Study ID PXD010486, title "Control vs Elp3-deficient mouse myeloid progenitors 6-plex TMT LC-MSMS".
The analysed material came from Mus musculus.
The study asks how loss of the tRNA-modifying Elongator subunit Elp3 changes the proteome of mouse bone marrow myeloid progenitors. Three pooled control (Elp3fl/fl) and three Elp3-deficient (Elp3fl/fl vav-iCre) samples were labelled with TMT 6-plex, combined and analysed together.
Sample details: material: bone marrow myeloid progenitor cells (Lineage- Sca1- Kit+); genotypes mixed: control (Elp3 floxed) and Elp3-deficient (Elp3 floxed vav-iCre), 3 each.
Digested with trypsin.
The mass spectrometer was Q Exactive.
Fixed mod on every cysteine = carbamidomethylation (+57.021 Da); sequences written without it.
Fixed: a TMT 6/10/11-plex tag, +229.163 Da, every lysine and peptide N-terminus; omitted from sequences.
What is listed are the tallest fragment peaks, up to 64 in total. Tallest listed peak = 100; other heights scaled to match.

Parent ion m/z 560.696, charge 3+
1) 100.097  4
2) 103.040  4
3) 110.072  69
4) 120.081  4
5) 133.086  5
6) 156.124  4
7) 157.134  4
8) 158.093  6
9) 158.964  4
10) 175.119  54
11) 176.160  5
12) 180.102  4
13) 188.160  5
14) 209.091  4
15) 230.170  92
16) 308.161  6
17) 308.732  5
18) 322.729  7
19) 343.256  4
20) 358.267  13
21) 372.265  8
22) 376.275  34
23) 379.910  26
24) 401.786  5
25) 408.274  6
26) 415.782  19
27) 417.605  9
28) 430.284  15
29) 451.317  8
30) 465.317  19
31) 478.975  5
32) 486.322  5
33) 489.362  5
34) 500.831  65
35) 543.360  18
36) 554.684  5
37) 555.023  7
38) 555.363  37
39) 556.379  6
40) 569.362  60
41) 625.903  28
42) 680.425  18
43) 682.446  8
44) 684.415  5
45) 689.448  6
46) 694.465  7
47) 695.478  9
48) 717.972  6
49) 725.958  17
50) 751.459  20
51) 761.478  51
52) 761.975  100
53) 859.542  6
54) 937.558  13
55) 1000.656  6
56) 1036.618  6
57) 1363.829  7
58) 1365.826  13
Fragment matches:
110.072,immonium H
158.093,y1-NH3
175.119,y1
230.170,cleaved tag
322.729,b2++
372.265,b3++
415.782,b4++
430.284,y4
465.317,b5++
500.831,b6++
543.360,y5
554.684,precursor-H2O+++
555.023,precursor-NH3+++
569.362,b7++
625.903,b8++
680.425,y6
682.446,b9++
717.972,b10++
751.459,y7
937.558,y9
1000.656,b6
1036.618,y10
Ranked matches: {"GKVSVAHLLAAR": "firm"}
Neutral mass: 1679.066 Da | Stretches of unproven order: G1-K2